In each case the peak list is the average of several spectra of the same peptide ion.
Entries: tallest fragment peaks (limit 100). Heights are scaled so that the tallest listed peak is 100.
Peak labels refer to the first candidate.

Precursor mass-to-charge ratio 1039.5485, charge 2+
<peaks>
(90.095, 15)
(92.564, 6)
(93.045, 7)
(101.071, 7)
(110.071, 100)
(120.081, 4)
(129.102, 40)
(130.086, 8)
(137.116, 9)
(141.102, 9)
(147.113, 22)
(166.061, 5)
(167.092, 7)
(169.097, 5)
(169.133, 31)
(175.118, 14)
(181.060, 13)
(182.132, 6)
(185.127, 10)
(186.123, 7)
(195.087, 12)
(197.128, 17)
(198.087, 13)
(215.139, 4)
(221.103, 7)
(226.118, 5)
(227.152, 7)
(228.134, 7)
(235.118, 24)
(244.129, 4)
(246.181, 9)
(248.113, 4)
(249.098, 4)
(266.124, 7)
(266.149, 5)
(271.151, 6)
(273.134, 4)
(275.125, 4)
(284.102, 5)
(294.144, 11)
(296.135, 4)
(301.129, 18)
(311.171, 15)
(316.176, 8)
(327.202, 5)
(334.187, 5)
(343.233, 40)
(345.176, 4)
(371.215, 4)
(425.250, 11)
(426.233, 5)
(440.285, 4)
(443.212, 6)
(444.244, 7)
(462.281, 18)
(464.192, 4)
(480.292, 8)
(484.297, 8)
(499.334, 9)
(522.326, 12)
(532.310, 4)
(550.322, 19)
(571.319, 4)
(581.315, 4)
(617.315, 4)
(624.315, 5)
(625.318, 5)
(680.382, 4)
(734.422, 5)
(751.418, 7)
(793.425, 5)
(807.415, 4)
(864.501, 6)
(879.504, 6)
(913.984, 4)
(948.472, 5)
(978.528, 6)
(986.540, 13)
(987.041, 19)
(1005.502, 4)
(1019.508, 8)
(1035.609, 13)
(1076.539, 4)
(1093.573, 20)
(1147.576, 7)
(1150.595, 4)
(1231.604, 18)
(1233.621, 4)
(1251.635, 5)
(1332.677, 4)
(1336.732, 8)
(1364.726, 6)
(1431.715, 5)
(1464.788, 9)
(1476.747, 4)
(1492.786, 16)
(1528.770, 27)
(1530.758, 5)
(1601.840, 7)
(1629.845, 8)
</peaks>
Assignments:
- 101.07: Q immonium
- 110.07: H immonium
- 185.13: y1+
- 327.20: y3+
- 440.29: y4+
- 522.33: a4+
- 532.31: b4-H2O+
- 550.32: b4+
- 1005.50: y9+
- 1231.60: y11+
- 1431.72: y13+
- 1528.77: y14+
Rank 1: K[Label:13C(6)15N(2)]LYHPSLPENQGHEIAAR[Label:13C(6)15N(4)]
Confidence: high, 90%
PTMs: a heavy SILAC label on K1 and a heavy SILAC label on R18
Explained intensity: 22%

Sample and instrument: The analysed material came from Escherichia coli. These are HCD spectra.